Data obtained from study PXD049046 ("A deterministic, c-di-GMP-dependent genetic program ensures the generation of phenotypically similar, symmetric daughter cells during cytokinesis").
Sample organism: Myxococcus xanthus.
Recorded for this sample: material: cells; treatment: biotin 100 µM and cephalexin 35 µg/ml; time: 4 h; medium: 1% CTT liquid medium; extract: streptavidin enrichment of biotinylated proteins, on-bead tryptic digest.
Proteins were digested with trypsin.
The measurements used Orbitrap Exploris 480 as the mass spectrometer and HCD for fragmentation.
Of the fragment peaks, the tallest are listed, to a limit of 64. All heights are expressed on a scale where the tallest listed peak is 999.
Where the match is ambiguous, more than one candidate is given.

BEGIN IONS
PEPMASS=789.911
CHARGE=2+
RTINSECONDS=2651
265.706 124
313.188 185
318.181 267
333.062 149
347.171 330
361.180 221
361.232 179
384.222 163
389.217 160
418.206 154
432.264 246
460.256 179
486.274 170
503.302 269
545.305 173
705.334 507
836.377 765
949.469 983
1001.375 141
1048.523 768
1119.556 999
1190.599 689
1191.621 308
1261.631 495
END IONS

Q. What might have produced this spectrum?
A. FGIAAAVLMC(cam)AIEGR
Match probability: 99%

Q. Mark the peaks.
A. y(3) (361.180), y(5) (545.305), y(6) (705.334), y(7) (836.377), y(8) (949.469), y(9) (1048.523), y(10) (1119.556), y(11) (1190.599), y(12) (1261.631), b(3) (318.181), b(4) (389.217), b(5) (460.256), GIAA internal (313.188)

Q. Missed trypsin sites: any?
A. No missed sites.